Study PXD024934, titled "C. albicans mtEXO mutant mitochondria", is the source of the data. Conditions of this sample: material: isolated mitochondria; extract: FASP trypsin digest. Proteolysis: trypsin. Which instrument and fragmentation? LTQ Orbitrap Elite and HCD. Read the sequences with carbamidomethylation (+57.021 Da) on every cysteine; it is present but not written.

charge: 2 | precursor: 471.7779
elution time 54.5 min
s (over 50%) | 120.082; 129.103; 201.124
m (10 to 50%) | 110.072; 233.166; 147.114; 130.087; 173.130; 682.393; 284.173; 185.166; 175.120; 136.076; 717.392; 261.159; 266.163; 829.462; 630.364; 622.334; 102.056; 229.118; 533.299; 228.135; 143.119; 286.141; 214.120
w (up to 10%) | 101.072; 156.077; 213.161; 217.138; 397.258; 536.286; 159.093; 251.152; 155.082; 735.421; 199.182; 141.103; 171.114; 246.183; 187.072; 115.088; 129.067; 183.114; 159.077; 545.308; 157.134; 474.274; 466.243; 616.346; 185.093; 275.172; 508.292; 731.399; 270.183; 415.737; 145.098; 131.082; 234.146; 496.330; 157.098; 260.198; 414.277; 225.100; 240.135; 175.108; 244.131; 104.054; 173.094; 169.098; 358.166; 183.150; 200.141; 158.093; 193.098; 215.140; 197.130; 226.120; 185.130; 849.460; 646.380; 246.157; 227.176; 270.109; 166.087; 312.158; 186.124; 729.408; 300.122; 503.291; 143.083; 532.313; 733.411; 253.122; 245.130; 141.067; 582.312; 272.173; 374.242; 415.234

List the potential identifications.
LFGEVLHK
Reliability: 99%

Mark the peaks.
| m/z | ion |
|---|---|
| 120.082 | imm F |
| 129.103 | y1-H2O |
| 110.072 | imm H |
| 233.166 | a2 |
| 147.114 | y1 |
| 130.087 | y1-NH3 |
| 682.393 | y6 |
| 284.173 | y2 |
| 261.159 | b2 |
| 266.163 | y2-H2O |
| 829.462 | y7 |
| 102.056 | imm E |
| 286.141 | int. GEV |
| 397.258 | y3 |
| 496.330 | y4 |
| 415.234 | y7²⁺ |

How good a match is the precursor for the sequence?
The error is +8.3 ppm relative to the theoretical m/z of 471.7740.

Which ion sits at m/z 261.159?
For m/z 261.159, the assignment is b2: the first 2 residues (LF), charge 1+.